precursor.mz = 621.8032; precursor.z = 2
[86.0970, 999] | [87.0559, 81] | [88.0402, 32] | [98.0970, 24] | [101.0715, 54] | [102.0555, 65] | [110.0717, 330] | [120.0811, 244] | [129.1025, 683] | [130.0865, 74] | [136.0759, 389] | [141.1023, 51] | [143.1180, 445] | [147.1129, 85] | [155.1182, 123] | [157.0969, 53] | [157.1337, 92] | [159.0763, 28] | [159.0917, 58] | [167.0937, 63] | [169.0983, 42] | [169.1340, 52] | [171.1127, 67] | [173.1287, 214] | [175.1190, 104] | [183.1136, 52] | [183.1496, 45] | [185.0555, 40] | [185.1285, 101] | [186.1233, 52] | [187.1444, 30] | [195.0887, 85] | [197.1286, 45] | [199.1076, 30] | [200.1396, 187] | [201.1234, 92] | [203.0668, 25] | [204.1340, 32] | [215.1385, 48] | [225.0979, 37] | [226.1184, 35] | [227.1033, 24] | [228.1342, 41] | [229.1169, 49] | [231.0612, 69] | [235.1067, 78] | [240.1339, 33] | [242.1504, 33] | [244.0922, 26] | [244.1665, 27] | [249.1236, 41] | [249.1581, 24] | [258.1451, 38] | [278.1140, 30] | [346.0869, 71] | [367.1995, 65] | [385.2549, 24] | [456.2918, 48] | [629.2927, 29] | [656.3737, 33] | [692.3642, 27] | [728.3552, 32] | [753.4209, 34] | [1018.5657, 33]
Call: SLGADAVFD[Carbamidomethyl]YK
Confidence in the match: very low
Fragment ions: y1 = 147.1129; y4 = 629.2927; y5 = 728.3552; b2 = 201.1234; b3 = 258.1451; y1-H2O = 129.1025; y1-NH3 = 130.0865; b2-H2O = 183.1136; b3-H2O = 240.1339; a2 = 173.1287; internal LGA = 242.1504; internal GAD = 244.0922; imm. L/I = 86.0970; imm. D = 88.0402; imm. F = 120.0811; imm. Y = 136.0759

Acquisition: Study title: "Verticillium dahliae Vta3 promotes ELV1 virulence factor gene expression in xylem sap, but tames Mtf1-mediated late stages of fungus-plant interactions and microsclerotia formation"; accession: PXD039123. The sample comes from Verticillium dahliae JR2. Sample details: strain: JR2; material: mycelium; medium: potato dextrose medium; time: 5 days growth; extract: GFP-Trap pull-down eluate. Digest: trypsin. Data acquired on Q Exactive HF. These are deconvoluted peaks, so an ion of higher charge, the precursor included, can appear at its 1+ m/z.